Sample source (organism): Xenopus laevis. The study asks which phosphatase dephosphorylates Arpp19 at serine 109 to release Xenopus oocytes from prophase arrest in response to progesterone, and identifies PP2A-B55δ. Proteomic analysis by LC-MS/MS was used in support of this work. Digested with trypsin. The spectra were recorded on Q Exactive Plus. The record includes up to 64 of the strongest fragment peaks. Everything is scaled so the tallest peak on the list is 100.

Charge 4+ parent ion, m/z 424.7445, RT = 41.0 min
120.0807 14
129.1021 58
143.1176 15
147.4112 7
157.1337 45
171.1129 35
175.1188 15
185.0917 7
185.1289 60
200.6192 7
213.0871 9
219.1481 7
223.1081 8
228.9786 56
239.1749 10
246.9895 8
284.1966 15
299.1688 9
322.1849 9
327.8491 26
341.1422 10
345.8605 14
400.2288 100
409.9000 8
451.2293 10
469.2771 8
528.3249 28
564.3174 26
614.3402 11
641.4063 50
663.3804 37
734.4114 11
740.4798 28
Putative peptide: VALANPDQFVLKPQR (99%)
PTMs: none
Elemental formula: C77H126N22O21
Theoretical neutral mass: 1694.9468 Da
Explained intensity: 61%
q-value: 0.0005
Stretches of unproven order: V1-A2, A4-N5, P6-F9, P13-Q14
Fragment assignments: 120.0807 is F immonium; 143.1176 is a2; 157.1337 is int(AL-CO); 171.1129 is b2; 175.1188 is y1; 185.0917 is int(PD-CO); 185.1289 is int(AL); 200.6192 is y3 2+; 213.0871 is int(PD); 284.1966 is b3; 299.1688 is int(LAN); 400.2288 is y3; 409.9000 is y10 3+; 469.2771 is b5; 528.3249 is y4; 614.3402 is y10 2+; 641.4063 is y5; 740.4798 is y6